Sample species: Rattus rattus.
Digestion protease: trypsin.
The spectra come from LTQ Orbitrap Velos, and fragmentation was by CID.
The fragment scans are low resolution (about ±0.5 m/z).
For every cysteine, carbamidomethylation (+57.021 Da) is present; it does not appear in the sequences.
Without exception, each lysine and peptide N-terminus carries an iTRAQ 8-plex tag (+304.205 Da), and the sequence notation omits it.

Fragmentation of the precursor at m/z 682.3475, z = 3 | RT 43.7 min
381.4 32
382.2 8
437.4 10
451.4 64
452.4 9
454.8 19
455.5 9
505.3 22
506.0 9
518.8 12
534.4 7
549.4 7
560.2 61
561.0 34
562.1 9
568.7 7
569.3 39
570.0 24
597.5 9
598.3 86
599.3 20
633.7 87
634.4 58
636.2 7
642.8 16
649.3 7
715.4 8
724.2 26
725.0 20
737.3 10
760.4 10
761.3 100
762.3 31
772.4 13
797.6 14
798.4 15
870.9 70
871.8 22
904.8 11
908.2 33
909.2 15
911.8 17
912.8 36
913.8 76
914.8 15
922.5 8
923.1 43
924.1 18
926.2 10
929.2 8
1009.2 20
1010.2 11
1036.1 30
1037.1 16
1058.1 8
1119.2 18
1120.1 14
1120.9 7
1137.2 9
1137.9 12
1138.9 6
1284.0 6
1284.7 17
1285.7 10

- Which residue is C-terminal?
  K (lysine).

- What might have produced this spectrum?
  DESTGEITFYM[+15.9949]K
ID confidence: 0.99
Lower-ranked matches: none found

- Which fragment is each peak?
  761.3 → y3
633.7 → b9-H2O^2+
598.3 → y2
560.2 → b8-H2O^2+
923.1 → b6
569.3 → b8^2+
908.2 → y4
762.3 → y3 M+1
1036.1 → b7
724.2 → b10^2+
505.3 → y5^2+
1009.2 → y5
599.3 → y2 M+1
454.8 → y4^2+
924.1 → b6 M+1
642.8 → b9^2+
1037.1 → b7 M+1
909.2 → y4 M+1
797.6 → b11^2+
518.8 → b7^2+
1010.2 → y5 M+1
737.3 → b4
1137.2 → b8
715.4 → b10-H2O^2+
636.2 → b3